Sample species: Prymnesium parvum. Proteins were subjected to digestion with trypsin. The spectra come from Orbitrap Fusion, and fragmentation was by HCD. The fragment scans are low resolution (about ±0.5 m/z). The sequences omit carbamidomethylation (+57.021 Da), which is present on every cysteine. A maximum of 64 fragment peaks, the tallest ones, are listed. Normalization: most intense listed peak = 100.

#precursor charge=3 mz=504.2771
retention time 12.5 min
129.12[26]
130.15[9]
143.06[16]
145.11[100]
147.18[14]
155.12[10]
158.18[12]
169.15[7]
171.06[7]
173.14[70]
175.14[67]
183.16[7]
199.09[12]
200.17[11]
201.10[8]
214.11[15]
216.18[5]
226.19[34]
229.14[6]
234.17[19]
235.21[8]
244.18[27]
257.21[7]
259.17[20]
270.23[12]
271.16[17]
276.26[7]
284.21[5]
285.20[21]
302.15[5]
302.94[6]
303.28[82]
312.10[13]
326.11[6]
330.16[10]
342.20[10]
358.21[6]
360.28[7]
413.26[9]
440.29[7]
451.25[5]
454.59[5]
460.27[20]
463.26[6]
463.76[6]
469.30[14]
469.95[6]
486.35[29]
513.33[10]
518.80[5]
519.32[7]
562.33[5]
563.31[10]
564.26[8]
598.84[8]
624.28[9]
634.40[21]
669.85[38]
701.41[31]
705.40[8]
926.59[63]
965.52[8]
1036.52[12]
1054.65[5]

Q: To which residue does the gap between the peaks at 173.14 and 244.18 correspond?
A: A difference of 71.04 is observed; it matches alanine (A), residue mass 71.04.

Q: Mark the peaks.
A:
m/z 145.11: a2
m/z 155.12: b2-H2O
m/z 158.18: y1-NH3 or b4^2
m/z 173.14: b2
m/z 175.14: y1
m/z 216.18: a3
m/z 226.19: b3-H2O
m/z 244.18: b3
m/z 259.17: y4^2
m/z 284.21: b7-H2O^2
m/z 285.20: y2-H2O
m/z 303.28: y2
m/z 358.21: a5
m/z 463.76: y8^2
m/z 518.80: y9-H2O^2
m/z 563.31: y10^2
m/z 598.84: y11^2
m/z 634.40: y12^2
m/z 669.85: y13^2
m/z 701.41: y6
m/z 705.40: y14^2
m/z 926.59: y8
m/z 1054.65: y9

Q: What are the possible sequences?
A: TAAAAAQPKPSVDKR - 0.90

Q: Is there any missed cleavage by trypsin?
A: The sequence shows 1: after K14.